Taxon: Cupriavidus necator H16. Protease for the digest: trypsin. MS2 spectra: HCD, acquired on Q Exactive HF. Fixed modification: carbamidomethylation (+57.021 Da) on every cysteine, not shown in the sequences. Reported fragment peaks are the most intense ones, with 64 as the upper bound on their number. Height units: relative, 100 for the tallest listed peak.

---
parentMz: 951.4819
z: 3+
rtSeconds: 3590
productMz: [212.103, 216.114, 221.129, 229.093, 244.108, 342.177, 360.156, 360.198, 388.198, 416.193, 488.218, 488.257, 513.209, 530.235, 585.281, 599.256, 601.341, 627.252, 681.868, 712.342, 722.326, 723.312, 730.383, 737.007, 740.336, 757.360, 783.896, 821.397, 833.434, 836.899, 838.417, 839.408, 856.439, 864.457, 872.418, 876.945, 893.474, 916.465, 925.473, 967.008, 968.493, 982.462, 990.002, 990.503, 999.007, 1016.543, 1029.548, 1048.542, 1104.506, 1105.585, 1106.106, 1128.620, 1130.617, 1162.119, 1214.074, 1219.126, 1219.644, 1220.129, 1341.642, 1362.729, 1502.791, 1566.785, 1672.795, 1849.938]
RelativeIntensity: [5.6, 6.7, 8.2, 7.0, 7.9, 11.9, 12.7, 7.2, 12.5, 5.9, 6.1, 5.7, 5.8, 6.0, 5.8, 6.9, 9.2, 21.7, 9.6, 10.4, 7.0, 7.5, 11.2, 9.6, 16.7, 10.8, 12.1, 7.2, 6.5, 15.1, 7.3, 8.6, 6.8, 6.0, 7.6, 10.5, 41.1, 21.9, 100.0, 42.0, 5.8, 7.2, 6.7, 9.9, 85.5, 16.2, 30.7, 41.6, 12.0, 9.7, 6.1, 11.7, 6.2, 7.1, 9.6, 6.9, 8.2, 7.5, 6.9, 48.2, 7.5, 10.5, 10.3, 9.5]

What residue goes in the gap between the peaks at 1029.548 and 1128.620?
It works out to 99.072, which fits valine (V) (residue mass 99.068).

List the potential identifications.
ATGWNNLVFPSVGM(+15.99)PHVLWELQGQR
Assignment confidence: 0.99

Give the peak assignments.
212.103 is b3-H2O, 216.114 is int. GW-CO, 229.093 is int. NN, 244.108 is int. GW, 342.177 is int. NNL, 360.198 is y3, 388.198 is a4, 416.193 is b4, 488.218 is int. PSVGM(+15.99), 488.257 is y4, 513.209 is b5-NH3, 530.235 is b5, 601.341 is y5, 627.252 is b6-NH3, 681.868 is y11^2+, 730.383 is y6, 740.336 is b7-NH3, 757.360 is b7, 783.896 is y13^2+, 833.434 is y14^2+, 838.417 is b8-H2O, 839.408 is b8-NH3, 856.439 is b8, 876.945 is y15^2+, 893.474 is y16-CH4SO^2+, 916.465 is y7, 925.473 is y16^2+, 967.008 is y17-CH4SO^2+, 990.002 is y17-H2O^2+, 990.503 is y17-NH3^2+, 999.007 is y17^2+, 1016.543 is y18-CH4SO^2+, 1029.548 is y8, 1048.542 is y18^2+, 1128.620 is y9, 1219.126 is y21^2+, 1362.729 is y11, 1502.791 is y13-CH4SO, 1566.785 is y13, 1849.938 is y16

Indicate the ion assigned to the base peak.
m/z 925.473: y16^2+, the last 16 residues (PSVGMPHVLWELQGQR), charge 2+.